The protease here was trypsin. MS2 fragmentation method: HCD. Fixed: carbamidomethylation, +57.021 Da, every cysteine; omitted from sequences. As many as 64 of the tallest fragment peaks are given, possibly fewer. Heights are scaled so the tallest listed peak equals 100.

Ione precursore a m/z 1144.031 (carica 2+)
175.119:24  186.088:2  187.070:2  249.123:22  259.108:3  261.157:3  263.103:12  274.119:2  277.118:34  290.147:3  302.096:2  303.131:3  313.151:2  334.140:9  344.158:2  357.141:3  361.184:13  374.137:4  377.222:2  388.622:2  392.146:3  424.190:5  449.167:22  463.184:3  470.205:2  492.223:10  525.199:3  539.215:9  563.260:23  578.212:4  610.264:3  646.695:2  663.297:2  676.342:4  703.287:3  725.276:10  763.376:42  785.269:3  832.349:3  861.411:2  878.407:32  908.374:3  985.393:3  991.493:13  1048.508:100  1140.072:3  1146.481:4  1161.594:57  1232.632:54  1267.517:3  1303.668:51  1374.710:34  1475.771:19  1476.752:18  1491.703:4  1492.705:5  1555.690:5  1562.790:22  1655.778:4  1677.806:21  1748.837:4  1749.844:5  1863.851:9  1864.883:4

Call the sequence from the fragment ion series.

The precursor is at m/z 1144.031, its charge is 2+, and its neutral mass is 2286.047 Da.

The y ions, taken from the C-terminus, build up from water plus a proton (19.018):
y1 175.119: +156.101 = R
y2 290.147: +115.028 = D
y3 361.184: +71.037 = A
y4 492.223: +131.039 = M
y5 563.260: +71.037 = A
y6 676.342: +113.082 = L/I
y7 763.376: +87.034 = S
y8 878.407: +115.031 = D
y9 991.493: +113.086 = L/I
y10 1048.508: +57.015 = G
y11 1161.594: +113.086 = L/I
y12 1232.632: +71.038 = A
y13 1303.668: +71.036 = A
y14 1374.710: +71.042 = A
y15 1475.771: +101.061 = T
y16 1562.790: +87.019 = S
y17 1677.806: +115.016 = D
y18 1748.837: +71.031 = A
y19 1863.851: +115.014 = D
Step from the last y ion to MH+: 423.20 = a gap that this step does not resolve

b series, N-terminal residue first, counted from a proton (1.007):
b2 277.118: +276.111 = a gap that fits E + F (order open)
b3 424.190: +147.072 = F
b4 539.215: +115.025 = D
b ion 725.276: +186.061 = a gap that fits W, or A + D, or E + G (order open)

Putting the steps together: {276.111}FDADSTAAALGLDSLAMADR. This is not a full sequence. Read L as L or I.

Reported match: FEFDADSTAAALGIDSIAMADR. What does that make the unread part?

FE accounts for the 276.111 gap (calc. 276.111).
Whole peptide: calculated 2286.047 Da, measured 2286.047.

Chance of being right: 0.99
Annotation:
175.119 y1
187.070 int(DA)
249.123 a2
259.108 b2-H2O
263.103 int(FD)
277.118 b2
290.147 y2
302.096 int(DAD)
334.140 int(FDA)
344.158 y3-NH3
361.184 y3
374.137 int(EFD-H2O)
392.146 int(EFD)
424.190 b3
449.167 int(FDAD)
463.184 int(EFDA)
492.223 y4
539.215 b4
563.260 y5
676.342 y6
725.276 b6
763.376 y7
878.407 y8
991.493 y9
1048.508 y10
1161.594 y11
1232.632 y12
1303.668 y13
1374.710 y14
1475.771 y15
1562.790 y16
1677.806 y17
1748.837 y18
1749.844 y18+i
1863.851 y19